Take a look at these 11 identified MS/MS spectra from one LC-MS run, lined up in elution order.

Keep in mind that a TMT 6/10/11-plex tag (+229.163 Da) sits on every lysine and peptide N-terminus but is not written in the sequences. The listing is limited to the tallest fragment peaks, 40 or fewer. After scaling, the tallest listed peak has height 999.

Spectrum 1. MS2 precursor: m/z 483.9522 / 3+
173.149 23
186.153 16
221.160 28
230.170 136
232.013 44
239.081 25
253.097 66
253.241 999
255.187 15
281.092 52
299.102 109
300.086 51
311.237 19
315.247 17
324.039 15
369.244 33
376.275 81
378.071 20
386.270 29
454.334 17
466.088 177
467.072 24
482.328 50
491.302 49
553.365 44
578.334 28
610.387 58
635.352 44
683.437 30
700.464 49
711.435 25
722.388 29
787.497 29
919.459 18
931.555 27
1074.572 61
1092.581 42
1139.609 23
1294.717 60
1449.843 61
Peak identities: 376.275: y1+ +K; 491.302: y2+ +D; 578.334: y3+ +S; 635.352: y4+ +G; 722.388: y5+ +S; 386.270: b1+ +R; 1074.572: b9+; 482.328: b2-NH3+; 553.365: b3-NH3+; 610.387: b4-NH3+; 711.435: b5-NH3+; 1449.843: precursor+; 230.170: whole tag
Top candidate: RLAGTSGSDK
Chance of being right: 0.99
Modifications: only the fixed ones | Monoisotopic mass: 1448.8353 Da | Precursor mass error: -0.4 ppm

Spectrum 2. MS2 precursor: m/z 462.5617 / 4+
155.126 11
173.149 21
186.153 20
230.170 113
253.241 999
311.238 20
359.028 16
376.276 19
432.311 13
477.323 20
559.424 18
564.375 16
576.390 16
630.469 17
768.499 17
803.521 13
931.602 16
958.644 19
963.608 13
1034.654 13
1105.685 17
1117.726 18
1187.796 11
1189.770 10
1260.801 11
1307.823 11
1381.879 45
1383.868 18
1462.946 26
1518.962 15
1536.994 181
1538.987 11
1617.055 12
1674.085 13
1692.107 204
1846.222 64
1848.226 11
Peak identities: 376.276: y1+ +K; 477.323: y2+ +T; 576.390: y3+ +V; 1189.770: y8+; 1260.801: y9+ +A; 630.469: a2+; 230.170: whole tag
Top candidate: KAAGAGKVTK
Chance of being right: 0.90
Modifications: only the fixed ones | Monoisotopic mass: 1846.2175 Da | Precursor mass error: +0.1 ppm

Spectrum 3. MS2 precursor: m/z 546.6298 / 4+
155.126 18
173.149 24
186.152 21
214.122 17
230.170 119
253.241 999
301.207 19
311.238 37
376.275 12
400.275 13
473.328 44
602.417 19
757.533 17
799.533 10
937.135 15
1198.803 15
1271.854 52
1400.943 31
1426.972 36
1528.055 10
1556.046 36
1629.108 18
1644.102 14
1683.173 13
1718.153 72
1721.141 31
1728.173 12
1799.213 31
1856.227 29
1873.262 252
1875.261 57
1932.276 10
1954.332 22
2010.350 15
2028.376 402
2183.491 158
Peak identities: 376.275: y1+ +K; 473.328: y2+ +P; 1426.972: y7+; 301.207: b1+ +A; 400.275: b2+ +V; 757.533: b3+ +K; 2183.491: precursor+; 230.170: whole tag
Top candidate: AVKPKAAKPK
Chance of being right: 0.90
Modifications: only the fixed ones | Monoisotopic mass: 2182.4904 Da | Precursor mass error: -0.1 ppm

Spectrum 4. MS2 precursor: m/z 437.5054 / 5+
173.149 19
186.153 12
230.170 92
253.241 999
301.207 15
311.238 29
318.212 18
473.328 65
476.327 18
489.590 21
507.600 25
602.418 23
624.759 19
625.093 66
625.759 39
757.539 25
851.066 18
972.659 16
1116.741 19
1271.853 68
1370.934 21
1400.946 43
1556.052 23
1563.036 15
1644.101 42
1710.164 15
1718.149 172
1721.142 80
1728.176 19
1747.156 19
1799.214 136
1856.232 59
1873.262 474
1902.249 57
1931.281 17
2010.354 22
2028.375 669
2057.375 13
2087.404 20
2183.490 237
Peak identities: 473.328: y2+ +PK; 972.659: y5+ +AAK; 476.327: y7+++ +PK; 301.207: b1+ +A; 757.539: b3+ +VK; 2183.490: precursor+; 230.170: whole tag
Top candidate: AVKPKAAKPK
Chance of being right: 0.90
Modifications: only the fixed ones | Monoisotopic mass: 2182.4904 Da | Precursor mass error: +0.1 ppm

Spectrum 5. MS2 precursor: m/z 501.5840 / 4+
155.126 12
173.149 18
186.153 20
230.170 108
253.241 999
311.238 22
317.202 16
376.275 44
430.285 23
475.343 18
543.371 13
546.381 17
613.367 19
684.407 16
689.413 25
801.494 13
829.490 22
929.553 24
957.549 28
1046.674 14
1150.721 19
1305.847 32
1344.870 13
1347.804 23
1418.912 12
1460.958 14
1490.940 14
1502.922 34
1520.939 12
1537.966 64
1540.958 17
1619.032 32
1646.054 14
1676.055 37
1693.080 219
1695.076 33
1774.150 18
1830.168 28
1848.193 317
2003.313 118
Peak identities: 376.275: y1+ +K; 689.413: y4+ +GQQ; 1046.674: y5+ +K; 1460.958: y7+ +GK; 317.202: b1+ +S; 430.285: b2+ +L; 543.371: b3+ +I; 2003.313: precursor+; 230.170: whole tag
Top candidate: SLIGKKGQQK
Chance of being right: 0.90
Modifications: only the fixed ones | Monoisotopic mass: 2002.3074 Da | Precursor mass error: -0.3 ppm

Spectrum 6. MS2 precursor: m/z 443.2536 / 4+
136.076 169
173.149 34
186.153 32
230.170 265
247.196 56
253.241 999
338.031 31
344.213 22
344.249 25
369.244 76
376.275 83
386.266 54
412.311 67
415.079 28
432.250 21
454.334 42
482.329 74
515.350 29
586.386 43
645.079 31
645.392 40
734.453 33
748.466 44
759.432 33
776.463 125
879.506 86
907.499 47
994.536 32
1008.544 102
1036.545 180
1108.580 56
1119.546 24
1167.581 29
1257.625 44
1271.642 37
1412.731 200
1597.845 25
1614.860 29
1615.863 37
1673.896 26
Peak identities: 376.275: y1+ +K; 734.453: y4+ +MAR; 432.250: y5++ +E; 994.536: y6+ +M; 1108.580: y7+ +N; 1271.642: y8+ +Y; 386.266: b1+ +R; 776.463: b4+ +IYN; 907.499: b5+ +M; 1036.545: b6+ +E; 1167.581: b7+ +M; 515.350: y2-NH3+; 586.386: y3-NH3+; 482.329: b2-NH3+; 645.392: b3-NH3+; 759.432: b4-NH3+; 748.466: a4+; 879.506: a5+; 1008.544: a6+; 136.076: Imm-Y; 230.170: whole tag
Top candidate: RIYNMEMARK
Chance of being right: 0.99
Modifications: only the fixed ones | Monoisotopic mass: 1768.9846 Da | Precursor mass error: +0.4 ppm

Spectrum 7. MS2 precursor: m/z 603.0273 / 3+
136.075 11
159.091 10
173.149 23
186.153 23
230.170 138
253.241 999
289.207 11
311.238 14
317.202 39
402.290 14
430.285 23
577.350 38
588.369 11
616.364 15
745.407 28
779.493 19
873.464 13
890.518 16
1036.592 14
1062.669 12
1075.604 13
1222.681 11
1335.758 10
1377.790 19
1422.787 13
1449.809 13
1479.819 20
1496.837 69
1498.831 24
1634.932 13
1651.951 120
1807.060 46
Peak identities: 577.350: y4+; 1062.669: y6+ +QK; 1377.790: y8+ +WE; 317.202: b1+ +S; 430.285: b2+ +L; 616.364: b3+ +W; 745.407: b4+ +E; 873.464: b5+ +Q; 289.207: a1+; 402.290: a2+; 588.369: a3+; 1807.060: precursor+; 159.091: Imm-W; 230.170: whole tag
Top candidate: SLWEQKGGSK
Chance of being right: 0.90
Modifications: only the fixed ones | Monoisotopic mass: 1806.0608 Da | Precursor mass error: -0.4 ppm

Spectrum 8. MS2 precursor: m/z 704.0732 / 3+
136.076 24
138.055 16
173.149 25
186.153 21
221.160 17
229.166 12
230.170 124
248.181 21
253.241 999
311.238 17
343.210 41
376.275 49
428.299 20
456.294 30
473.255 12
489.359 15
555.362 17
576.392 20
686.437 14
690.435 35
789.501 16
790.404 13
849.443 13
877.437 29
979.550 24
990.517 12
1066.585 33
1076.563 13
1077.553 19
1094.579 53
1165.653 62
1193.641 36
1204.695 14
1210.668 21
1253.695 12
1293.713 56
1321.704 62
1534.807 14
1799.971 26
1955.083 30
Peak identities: 376.275: y1+ +K; 489.359: y2+ +I; 576.392: y3+ +S; 690.435: y4+ +N; 789.501: y5+ +V; 1094.579: b9+; 1193.641: b10+ +V; 1321.704: b11+ +Q; 1534.807: b13+ +VN; 790.404: b6-NH3+; 877.437: b7-NH3+; 990.517: b8-NH3+; 1076.563: b9-H2O+; 1077.553: b9-NH3+; 1066.585: a9+; 1165.653: a10+; 1293.713: a11+; 136.076: Imm-Y; 230.170: whole tag
Top candidate: GSYRGGSISVQVNSIK
Chance of being right: 0.90
Modifications: only the fixed ones | Monoisotopic mass: 2109.1948 Da | Precursor mass error: +1.4 ppm

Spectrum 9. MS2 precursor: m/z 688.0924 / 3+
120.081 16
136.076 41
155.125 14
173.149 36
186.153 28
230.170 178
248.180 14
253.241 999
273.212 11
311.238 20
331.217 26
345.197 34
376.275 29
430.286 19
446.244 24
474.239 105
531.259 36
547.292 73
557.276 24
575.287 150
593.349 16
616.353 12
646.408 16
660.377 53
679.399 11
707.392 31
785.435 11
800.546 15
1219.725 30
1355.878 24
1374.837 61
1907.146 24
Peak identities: 376.275: y1+ +K; 646.408: y4+ +AAQ; 1355.878: y9+; 331.217: b1+ +T; 430.286: b2+ +V; 593.349: b3+ +Y; 707.392: b4+ +N; 679.399: a4+; 136.076: Imm-Y; 230.170: whole tag
Top candidate: TVYNPAALKAAQK
Chance of being right: 0.90
Modifications: only the fixed ones | Monoisotopic mass: 2061.2555 Da | Precursor mass error: -0.1 ppm

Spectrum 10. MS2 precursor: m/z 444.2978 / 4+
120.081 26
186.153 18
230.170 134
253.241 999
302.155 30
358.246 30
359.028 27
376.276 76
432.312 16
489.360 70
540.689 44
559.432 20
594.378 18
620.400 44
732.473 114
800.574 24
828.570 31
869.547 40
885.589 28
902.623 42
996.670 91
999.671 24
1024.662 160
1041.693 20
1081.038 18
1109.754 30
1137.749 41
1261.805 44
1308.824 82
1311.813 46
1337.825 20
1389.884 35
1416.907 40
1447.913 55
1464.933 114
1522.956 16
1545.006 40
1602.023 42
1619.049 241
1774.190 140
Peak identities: 376.276: y1+ +K; 489.360: y2+ +L; 620.400: y3+ +M; 594.378: y8++; 358.246: b2++ +KQ; 828.570: b3+ +L; 885.589: b4+ +G; 1041.693: b5+ +R; 1024.662: b5-NH3+; 1137.749: b6-NH3+; 559.432: a1+; 800.574: a3+; 230.170: whole tag
Top candidate: KQLGRIMLK
Chance of being right: 0.99
Modifications: only the fixed ones | Monoisotopic mass: 1773.1631 Da | Precursor mass error: -0.6 ppm

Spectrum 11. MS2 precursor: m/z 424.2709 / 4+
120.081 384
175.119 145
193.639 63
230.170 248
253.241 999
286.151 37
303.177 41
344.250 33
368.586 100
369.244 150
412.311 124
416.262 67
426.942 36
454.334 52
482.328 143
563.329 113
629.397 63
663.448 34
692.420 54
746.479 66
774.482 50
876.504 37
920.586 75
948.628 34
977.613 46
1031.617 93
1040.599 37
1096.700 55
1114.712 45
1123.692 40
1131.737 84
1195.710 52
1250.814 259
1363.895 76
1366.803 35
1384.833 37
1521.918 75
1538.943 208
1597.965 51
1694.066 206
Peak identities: 175.119: y1+ +R; 303.177: y2+ +Q; 416.262: y3+ +L; 563.329: y4+ +F; 920.586: y5+ +K; 1195.710: y7+ +FQ; 193.639: b1++ +R; 774.482: b4+ +IFQ; 1131.737: b5+ +K; 426.942: b6+++ +F; 286.151: y2-NH3+; 1031.617: y6-NH3+; 482.328: b2-NH3+; 629.397: b3-NH3+; 1114.712: b5-NH3+; 1694.066: precursor+; 746.479: int. IFQK; 120.081: Imm-F; 230.170: whole tag
Top candidate: RIFQKFLQR
Chance of being right: 0.99
Modifications: only the fixed ones | Monoisotopic mass: 1693.0557 Da | Precursor mass error: -0.7 ppm

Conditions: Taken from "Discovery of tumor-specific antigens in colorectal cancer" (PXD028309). Sample: Homo sapiens. The sample: material: colon tissue (tumor and matched normal adjacent tissue); clinical group: colorectal cancer patient; extract: MHC class I immunoprecipitation (W6/32); tmt channels: normal adjacent tissue (126) and tumor (127N). Digest: trypsin. Instrument: Orbitrap Exploris 480.